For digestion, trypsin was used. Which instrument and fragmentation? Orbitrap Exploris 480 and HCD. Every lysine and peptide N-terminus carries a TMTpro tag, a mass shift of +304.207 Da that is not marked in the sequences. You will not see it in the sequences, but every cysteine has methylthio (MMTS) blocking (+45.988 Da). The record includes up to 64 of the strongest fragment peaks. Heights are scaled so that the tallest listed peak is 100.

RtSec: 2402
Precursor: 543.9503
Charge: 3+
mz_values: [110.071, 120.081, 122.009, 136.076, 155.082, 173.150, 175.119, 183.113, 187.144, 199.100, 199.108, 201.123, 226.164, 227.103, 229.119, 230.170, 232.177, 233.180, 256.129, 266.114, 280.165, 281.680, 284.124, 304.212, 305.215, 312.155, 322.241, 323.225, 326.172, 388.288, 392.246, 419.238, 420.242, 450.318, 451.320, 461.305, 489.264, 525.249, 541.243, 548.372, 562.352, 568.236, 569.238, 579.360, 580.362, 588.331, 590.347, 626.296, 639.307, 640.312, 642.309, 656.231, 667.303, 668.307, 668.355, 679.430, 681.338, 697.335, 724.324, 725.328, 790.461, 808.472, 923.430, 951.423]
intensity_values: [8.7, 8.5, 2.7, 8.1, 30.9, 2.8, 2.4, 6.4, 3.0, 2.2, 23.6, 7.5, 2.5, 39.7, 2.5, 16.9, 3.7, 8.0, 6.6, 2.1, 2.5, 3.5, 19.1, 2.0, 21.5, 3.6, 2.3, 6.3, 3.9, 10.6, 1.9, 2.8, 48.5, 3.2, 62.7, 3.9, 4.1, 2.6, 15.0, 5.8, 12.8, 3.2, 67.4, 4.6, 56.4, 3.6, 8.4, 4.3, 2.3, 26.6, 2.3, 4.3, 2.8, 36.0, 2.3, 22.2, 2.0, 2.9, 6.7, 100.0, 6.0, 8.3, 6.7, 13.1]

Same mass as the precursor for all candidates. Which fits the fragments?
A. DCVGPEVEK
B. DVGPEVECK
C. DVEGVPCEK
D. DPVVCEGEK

A. Matched b and y ions by option: 10 for A, 3 for B, 4 for C and 4 for D.

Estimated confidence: very strong, 99%
Fragment ions: b4 725.328, b2 569.238, y1 451.320, y2 580.362, b1 420.242, internal PE 227.103, b3 668.307, internal GP 155.082, a3 640.312, internal PE-CO 199.108, y3 679.430, intact tag 305.215, internal GPE 284.124, a2 541.243, b6 951.423, y2-H2O 562.352, y4 808.472, internal EV-CO 201.123, a6 923.430, y4-H2O 790.461, internal PEV 326.172, y2-H2O^2+ 281.680, a4 697.335, y1^2+ 226.164, internal EV 229.119, internal GPE-H2O 266.114, a1 392.246